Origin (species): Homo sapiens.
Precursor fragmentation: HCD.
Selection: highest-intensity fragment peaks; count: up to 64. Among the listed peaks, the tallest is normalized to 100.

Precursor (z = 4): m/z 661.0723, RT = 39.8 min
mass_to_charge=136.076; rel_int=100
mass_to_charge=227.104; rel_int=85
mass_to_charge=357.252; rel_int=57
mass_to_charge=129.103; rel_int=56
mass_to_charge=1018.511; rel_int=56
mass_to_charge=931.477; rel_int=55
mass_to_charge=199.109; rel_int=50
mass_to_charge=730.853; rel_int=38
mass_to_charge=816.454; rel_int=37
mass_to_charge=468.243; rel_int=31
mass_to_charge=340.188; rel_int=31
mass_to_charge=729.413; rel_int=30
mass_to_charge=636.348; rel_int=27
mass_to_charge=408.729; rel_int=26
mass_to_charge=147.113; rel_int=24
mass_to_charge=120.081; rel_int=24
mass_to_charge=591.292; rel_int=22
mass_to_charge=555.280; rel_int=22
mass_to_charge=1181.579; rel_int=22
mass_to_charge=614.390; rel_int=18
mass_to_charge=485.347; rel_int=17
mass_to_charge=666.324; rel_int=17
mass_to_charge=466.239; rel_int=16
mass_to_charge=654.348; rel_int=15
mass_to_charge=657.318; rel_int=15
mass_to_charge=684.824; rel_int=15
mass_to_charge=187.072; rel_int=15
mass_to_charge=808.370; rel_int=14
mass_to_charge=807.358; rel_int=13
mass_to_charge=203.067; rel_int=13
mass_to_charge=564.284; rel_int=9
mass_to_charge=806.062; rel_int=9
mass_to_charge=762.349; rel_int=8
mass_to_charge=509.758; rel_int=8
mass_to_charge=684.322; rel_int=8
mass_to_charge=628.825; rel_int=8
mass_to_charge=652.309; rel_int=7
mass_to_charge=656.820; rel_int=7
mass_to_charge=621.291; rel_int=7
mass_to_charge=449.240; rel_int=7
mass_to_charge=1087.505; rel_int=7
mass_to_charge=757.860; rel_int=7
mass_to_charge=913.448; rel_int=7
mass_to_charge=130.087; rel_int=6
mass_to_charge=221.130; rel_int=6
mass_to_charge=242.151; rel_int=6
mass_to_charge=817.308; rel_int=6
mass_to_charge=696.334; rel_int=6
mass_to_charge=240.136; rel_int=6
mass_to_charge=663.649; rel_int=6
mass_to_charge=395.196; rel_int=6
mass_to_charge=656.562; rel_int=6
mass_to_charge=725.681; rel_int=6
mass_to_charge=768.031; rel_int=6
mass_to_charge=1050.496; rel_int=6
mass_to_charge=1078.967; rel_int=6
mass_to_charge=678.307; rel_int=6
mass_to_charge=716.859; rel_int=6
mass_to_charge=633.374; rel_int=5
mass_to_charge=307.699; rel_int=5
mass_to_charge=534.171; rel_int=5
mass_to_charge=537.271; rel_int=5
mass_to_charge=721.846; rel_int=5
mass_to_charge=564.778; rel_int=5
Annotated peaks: y1+ at 147.113, y3+ at 357.252, y4+ at 485.347, y5+ at 614.390, y5++ at 307.699, y6+ at 729.413, y7+ at 816.454, y7++ at 408.729, y8+ at 931.477, y8++ at 466.239, y9+ at 1018.511, y9++ at 509.758, y10+ at 1181.579, y10++ at 591.292, y12++ at 684.322, y13++ at 757.860, y18+++ at 696.334, y19++ at 1087.505, y20+++ at 768.031, b2+ at 227.104, b3+ at 340.188, b4+ at 468.243, b5+ at 555.280, b6+ at 654.348, b8++ at 449.240, b10++ at 564.284, b12++ at 666.324, b13++ at 730.853, b19++ at 1078.967, b20+++ at 762.349, y1-H2O+ at 129.103, y1-NH3+ at 130.087, b5-H2O+ at 537.271, b12-H2O++ at 657.318, b13-H2O++ at 721.846, a2+ at 199.109, parent-H2O++++ at 656.562, parent-NH3++++ at 656.820, int. GE at 187.072, int. SD at 203.067, int. IQ at 242.151, F immonium at 120.081, Y immonium at 136.076
Best hit: PEIQSVKDETFGEYSDSDEKPLK (confidence 99%)
Molecular formula: C115H177N27O44 | Theoretical neutral mass: 2640.2443 Da | Precursor error: +6.0 ppm | Bond coverage: 18 of 22 | Protein match: Neural cell adhesion molecule L1-like protein (CHL1, O00533) | Protein positions: 1123-1145 | Taxon: Homo sapiens | Precursor neutral mass: 2640.260 Da | Residues the ladder does not order: P1-E2, K7-D8, E9-T10, P21-L22